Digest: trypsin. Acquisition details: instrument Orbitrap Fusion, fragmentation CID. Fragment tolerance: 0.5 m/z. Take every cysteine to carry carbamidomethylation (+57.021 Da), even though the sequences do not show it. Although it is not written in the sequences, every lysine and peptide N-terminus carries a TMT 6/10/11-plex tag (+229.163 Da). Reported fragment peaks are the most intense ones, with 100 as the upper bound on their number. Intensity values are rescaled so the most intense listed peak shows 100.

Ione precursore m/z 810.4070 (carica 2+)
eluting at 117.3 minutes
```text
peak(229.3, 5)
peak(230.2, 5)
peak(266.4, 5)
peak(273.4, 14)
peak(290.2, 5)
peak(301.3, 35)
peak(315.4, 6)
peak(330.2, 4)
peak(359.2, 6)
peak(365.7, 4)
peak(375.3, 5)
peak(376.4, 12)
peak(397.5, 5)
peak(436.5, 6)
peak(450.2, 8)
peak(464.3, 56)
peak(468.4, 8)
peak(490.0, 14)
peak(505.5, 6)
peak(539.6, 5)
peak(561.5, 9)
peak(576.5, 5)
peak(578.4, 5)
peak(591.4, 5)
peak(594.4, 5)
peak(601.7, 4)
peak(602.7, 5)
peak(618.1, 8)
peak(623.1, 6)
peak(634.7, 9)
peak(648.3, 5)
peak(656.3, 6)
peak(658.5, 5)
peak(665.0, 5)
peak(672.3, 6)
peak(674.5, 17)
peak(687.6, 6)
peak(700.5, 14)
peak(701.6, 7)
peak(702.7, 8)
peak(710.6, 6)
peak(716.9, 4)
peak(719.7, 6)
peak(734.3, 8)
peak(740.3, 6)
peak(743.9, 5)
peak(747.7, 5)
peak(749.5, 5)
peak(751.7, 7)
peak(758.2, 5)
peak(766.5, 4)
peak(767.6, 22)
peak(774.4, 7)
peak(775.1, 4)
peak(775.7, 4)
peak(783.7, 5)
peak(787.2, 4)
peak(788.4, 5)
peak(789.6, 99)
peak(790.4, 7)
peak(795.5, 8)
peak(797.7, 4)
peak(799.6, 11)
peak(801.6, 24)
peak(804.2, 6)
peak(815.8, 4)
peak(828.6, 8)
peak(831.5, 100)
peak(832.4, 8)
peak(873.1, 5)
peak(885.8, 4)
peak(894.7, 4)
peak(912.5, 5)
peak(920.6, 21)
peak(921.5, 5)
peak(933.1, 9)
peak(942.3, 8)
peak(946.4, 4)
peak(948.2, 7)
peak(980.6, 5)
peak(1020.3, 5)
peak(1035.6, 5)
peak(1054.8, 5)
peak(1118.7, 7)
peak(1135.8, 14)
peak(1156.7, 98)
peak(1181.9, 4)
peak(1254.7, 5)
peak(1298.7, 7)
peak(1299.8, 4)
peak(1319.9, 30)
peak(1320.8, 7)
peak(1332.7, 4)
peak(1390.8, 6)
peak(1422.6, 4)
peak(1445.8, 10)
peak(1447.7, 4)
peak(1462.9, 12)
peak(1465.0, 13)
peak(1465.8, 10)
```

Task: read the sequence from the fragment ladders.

For the precursor at m/z 810.4070 in charge state 2+, the neutral mass is 1618.799 Da.

With water plus a proton (19.018) as the starting point, the y ladder from the C-terminus reads:
y ion 700.5: +681.5 = an unread stretch
y ion 831.5: +131.0 = M
y ion 1156.7: +325.2 = an unread stretch
y ion 1319.9: +163.2 = Y
Intact peptide (MH+) less the final y ion: 299.9 = A with the terminal +229.16

From the N-terminus, the b series, with one proton (1.007) as its origin:
b1 301.3: +300.3 = A with the terminal +229.16
b2 464.3: +163.0 = Y
b3 561.5: +97.2 = P
b4 674.5: +113.0 = L/I
b5 789.6: +115.1 = D
b6 920.6: +131.0 = M
b8 1135.8: +215.2 = perhaps N + T, or Q + S (order unknown)
b9 1298.7: +162.9 = Y
b10 1445.8: +147.1 = F
Difference between MH+ less water and the last b ion: 156.0 = R

Result: AYPLDM[215.2]YFR, incomplete where a mass is shown. Any L could be I.

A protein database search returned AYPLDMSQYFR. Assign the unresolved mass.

- SQ: calculated 215.091, observed 215.2
Calculated mass 1618.802 Da; observed 1618.799 Da.

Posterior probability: 99%
Annotated peaks:
273.4: a1
301.3: b1
436.5: a2
464.3: b2
468.4: y3-NH3
561.5: b3
674.5: b4
700.5: y5
701.6: y5 13C
789.6: b5
790.4: b5 13C
801.6: prec-H2O^2+
831.5: y6
832.4: y6 13C
920.6: b6
921.5: b6 13C
1118.7: b8-NH3
1135.8: b8
1156.7: y9
1298.7: b9
1299.8: b9 13C
1319.9: y10
1320.8: y10 13C
1445.8: b10